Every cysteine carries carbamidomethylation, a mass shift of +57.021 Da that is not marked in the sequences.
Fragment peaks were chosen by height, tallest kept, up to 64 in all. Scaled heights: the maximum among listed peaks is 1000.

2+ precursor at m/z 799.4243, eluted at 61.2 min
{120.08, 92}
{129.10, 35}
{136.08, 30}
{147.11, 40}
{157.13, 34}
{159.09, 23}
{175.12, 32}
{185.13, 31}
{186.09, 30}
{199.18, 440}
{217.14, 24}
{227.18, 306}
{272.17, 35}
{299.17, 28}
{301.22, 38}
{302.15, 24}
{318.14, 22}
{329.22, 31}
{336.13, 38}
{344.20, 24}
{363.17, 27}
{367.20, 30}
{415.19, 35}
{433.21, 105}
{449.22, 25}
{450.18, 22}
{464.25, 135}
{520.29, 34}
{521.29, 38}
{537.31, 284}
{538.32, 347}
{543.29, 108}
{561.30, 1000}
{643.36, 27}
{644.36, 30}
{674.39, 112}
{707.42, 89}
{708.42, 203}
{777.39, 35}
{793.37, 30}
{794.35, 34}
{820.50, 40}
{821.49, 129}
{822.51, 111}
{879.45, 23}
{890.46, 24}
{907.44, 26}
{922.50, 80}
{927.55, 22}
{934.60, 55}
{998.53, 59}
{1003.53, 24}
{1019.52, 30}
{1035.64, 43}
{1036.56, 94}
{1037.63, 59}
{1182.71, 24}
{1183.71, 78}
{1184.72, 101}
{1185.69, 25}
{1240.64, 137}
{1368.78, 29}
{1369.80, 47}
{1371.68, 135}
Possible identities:
- LIMGFNTFLPPGYK: 99%
Mods: none; Elemental formula: C78H116N16O18S; Theoretical neutral mass: 1596.8374 Da; Share of listed intensity explained: 50%; Cleavages seen: 9 of 13; Protein: Paired amphipathic helix protein Sin3a (SIN3A, Q96ST3); Position in protein: 178-191; Protein's organism: Homo sapiens; Observed mass: 1596.834 Da
Annotated peaks: y1 (147.11), y3 (367.20), y4 (464.25), y5 (561.30), y6 (674.39), y8 (922.50), y11 (1240.64), y12 (1371.68), b2 (227.18), b7 (777.39), y1-H2O (129.10), b8-NH3 (907.44), a2 (199.18), internal IMG (302.15), internal PGY (318.14), internal FNT (363.17), internal IMGF (449.22), internal MGFN (450.18), Imm-F (120.08), Imm-Y (136.08)

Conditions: The biological material was derived from Homo sapiens. The peptide ions were fragmented by HCD.